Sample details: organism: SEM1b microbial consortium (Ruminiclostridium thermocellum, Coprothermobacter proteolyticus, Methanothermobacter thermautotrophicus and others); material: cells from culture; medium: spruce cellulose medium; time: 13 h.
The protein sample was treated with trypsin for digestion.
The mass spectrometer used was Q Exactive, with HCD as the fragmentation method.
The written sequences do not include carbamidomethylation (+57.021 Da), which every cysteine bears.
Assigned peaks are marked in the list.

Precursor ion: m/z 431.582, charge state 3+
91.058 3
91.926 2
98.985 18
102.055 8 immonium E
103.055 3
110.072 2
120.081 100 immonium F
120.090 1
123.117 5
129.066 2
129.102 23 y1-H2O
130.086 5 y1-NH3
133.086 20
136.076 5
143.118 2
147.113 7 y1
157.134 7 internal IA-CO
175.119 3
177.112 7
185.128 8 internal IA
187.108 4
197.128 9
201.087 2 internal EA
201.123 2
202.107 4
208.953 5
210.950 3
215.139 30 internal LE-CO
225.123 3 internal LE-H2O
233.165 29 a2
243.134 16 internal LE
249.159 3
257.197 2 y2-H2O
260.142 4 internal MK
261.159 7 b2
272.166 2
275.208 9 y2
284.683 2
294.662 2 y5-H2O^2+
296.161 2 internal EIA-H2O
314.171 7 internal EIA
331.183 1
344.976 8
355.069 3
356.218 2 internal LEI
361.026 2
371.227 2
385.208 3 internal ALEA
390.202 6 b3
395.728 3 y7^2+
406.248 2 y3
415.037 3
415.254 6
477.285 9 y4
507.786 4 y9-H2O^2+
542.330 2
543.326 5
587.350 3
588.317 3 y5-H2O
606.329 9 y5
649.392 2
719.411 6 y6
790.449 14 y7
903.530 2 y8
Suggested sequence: FLEIALEAMKK - 99%
Modifications: none | Chemical formula: C60H101N13O16S | Theoretical neutral mass: 1291.7210 Da | Share of listed intensity explained: 70% | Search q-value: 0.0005 | Observed mass: 1291.724 Da